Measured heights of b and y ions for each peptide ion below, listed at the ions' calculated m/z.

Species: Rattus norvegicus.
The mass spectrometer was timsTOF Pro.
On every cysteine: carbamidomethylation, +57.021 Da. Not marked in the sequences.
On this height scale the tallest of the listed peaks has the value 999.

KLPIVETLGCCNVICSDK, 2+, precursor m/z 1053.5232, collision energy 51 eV
peak 509.20 I=771 <y4>
peak 551.39 I=999 <b5>
peak 622.29 I=814 <y5>
peak 894.57 I=699 <b8>
peak 951.59 I=614 <b9>
peak 1212.48 I=342 <y10>
peak 1325.56 I=528 <y11>

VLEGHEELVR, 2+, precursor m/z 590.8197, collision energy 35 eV
peak 516.31 I=954 <y4>
peak 645.36 I=135 <y5>
peak 782.42 I=561 <y6>
peak 794.37 I=864 <b7>
peak 839.44 I=999 <y7>
peak 968.48 I=819 <y8>
peak 1081.56 I=674 <y9>

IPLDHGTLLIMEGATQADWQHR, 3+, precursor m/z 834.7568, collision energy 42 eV
peak 312.18 I=239 <y2>
peak 317.17 I=376 <b6++>
peak 424.24 I=333 <b8++>
peak 440.24 I=514 <y3>
peak 521.25 I=268 <y8++>
peak 537.32 I=594 <b10++>
peak 576.31 I=362 <b5>
peak 585.28 I=536 <y10++>
peak 602.84 I=478 <b11++>
peak 626.32 I=326 <y4>
peak 633.34 I=290 <b6>
peak 649.80 I=478 <y11++>
peak 667.36 I=521 <b12++>
peak 695.87 I=463 <b13++>
peak 715.32 I=413 <y12++>
peak 731.39 I=833 <b14++>
peak 734.38 I=898 <b7>
peak 741.34 I=724 <y5>
peak 771.86 I=558 <y13++>
peak 812.38 I=999 <y6>
peak 828.40 I=174 <y14++>
peak 847.47 I=492 <b8>
peak 940.44 I=159 <y7>
peak 960.55 I=246 <b9>
peak 1032.51 I=369 <y18++>
peak 1041.49 I=355 <y8>
peak 1073.64 I=290 <b10>
peak 1090.02 I=333 <y19++>
peak 1096.05 I=188 <b20++>
peak 1112.52 I=261 <y9>
peak 1146.56 I=442 <y20++>
peak 1164.58 I=543 <b21++>
peak 1169.54 I=80 <y10>
peak 1204.68 I=181 <b11>
peak 1298.59 I=65 <y11>

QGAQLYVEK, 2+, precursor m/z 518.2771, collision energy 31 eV
peak 257.12 I=380 <b3>
peak 276.16 I=999 <y2>
peak 375.22 I=307 <y3>
peak 385.18 I=601 <b4>
peak 538.29 I=329 <y4>
peak 651.37 I=397 <y5>
peak 661.33 I=449 <b6>
peak 779.43 I=114 <y6>
peak 889.44 I=62 <b8>
peak 907.49 I=409 <y8>

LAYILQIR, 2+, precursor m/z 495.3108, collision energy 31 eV
peak 288.20 I=798 <y2>
peak 348.19 I=257 <b3>
peak 416.26 I=312 <y3>
peak 461.28 I=669 <b4>
peak 529.35 I=962 <y4>
peak 642.43 I=559 <y5>
peak 805.49 I=596 <y6>
peak 876.53 I=999 <y7>